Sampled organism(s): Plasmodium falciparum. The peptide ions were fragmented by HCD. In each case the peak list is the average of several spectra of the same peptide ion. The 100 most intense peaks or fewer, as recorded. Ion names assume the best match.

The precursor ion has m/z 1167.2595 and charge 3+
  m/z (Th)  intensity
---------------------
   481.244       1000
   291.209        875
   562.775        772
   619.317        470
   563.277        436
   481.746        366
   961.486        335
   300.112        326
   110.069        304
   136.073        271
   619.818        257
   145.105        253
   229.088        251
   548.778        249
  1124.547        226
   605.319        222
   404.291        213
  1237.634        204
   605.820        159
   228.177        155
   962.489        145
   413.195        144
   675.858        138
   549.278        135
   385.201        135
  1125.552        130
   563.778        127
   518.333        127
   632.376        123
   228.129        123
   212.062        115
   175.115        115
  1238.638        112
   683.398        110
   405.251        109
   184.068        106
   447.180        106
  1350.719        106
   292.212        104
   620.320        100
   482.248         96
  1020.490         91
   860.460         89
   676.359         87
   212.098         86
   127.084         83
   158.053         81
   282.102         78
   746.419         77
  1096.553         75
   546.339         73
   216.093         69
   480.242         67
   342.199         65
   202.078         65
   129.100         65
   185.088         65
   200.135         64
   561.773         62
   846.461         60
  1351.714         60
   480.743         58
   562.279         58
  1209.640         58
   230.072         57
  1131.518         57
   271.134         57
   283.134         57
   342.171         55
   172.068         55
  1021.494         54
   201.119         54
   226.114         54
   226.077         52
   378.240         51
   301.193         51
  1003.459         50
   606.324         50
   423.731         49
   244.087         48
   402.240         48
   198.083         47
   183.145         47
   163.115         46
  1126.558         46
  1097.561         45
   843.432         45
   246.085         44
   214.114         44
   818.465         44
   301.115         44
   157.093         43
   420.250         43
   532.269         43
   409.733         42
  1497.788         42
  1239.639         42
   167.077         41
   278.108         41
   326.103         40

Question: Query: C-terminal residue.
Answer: K (lysine).

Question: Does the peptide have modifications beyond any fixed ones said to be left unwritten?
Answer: Yes. Reportable: an iTRAQ 4-plex tag on the N-terminus, an iTRAQ 4-plex tag on K1, carbamidomethylation on C19 and an iTRAQ 4-plex tag on K25.

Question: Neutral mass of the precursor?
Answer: Subtract 1.00728 from the m/z and multiply the result by 3: 3498.757 Da.

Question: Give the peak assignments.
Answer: 291.209: y1 +K(+144.10); 404.291: y2 +L; 518.333: y3 +N; 632.376: y4 +N; 746.419: y5 +N; 860.460: y6 +N; 1020.490: y7 +C(+57.02); 546.339: b2 +(+144.10)-K(+144.10)E; 683.398: b3 +H; 342.199: b3++; 846.461: b4 +Y; 423.731: b4++; 961.486: b5 +D; 481.244: b5++; 1124.547: b6 +Y; 562.775: b6++; 1237.634: b7 +I; 619.317: b7++; 1350.719: b8 +I; 675.858: b8++; 1497.788: b9 +F; 843.432: y6-NH3; 1003.459: y7-NH3; 1131.518: y8-NH3; 818.465: a4; 1096.553: a6; 1209.640: a7; 157.093: internal PS-CO; 167.077: internal PS-H2O; 185.088: internal PS; 198.083: internal NT-H2O; 200.135: internal IN-CO; 216.093: internal NT; 228.129: internal IN; 229.088: internal NN; 282.102: internal PSD-H2O; 300.112: internal PSD; 342.171: internal INN; 413.195: internal PSDI; 447.180: internal FPSD; 110.069: imm(H); 136.073: imm(Y); 145.105: cleaved tag; 292.212: y1 isotope; 301.115: internal PSD isotope; 481.746: b5++ isotope; 482.248: b5++ 2nd isotope; 563.277: b6++ isotope; 563.778: b6++ 2nd isotope; 619.818: b7++ isotope; 620.320: b7++ 2nd isotope; 676.359: b8++ isotope; 962.489: b5 isotope; 1021.494: y7 isotope; 1097.561: a6 isotope; 1125.552: b6 isotope; 1126.558: b6 2nd isotope; 1238.638: b7 isotope; 1239.639: b7 2nd isotope; 1351.714: b8 isotope

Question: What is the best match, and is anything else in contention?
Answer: (+144.10)-K(+144.10)EHYDYIIFPSDIINNTQC(+57.02)NNNNLK(+144.10) (99%)

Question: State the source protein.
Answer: Dual specificity protein phosphatase YVH1 (YVH1, O77334), residues 133 to 157.

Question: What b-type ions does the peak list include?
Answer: b2, b3, b4, b5, b6, b7, b8 and b9.

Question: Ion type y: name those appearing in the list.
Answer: y1, y2, y3, y4, y5, y6 and y7.